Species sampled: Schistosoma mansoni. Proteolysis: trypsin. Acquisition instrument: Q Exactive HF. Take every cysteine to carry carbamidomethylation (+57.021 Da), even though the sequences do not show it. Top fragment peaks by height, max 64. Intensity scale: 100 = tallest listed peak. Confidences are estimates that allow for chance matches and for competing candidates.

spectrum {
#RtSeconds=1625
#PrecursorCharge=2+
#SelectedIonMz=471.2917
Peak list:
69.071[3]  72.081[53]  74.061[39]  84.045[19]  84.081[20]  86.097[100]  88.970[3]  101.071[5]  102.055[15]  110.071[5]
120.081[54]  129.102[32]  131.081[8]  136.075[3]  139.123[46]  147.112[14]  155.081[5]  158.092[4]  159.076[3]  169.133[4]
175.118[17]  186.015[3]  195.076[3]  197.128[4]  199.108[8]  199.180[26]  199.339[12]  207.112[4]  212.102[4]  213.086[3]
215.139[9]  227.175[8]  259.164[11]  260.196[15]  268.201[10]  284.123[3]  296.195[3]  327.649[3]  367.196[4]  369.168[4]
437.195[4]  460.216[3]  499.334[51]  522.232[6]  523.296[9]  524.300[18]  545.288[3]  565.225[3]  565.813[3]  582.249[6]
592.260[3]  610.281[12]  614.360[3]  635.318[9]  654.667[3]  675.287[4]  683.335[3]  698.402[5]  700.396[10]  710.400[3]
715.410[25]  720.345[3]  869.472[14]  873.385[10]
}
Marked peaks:
175.118 → y1 +R
499.334 → y4 +PVK
614.360 → y5 +D
715.410 → y6 +T
227.175 → b2 +IL
158.092 → y1-NH3
199.180 → a2
72.081 → immonium V
74.061 → immonium T
84.081 → immonium K-NH3
86.097 → immonium L/I
Ranked matches: {"ILTDPVKR": "fairly high"}
Mods: none; Formula: C42H76N12O12; Monoisotopic mass: 940.5706 Da; Precursor mass error: -1.8 ppm; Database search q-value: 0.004; Protein match: J domain-containing protein (A0A5K4FAX5); Residues: 69-76; Measured neutral mass: 940.569 Da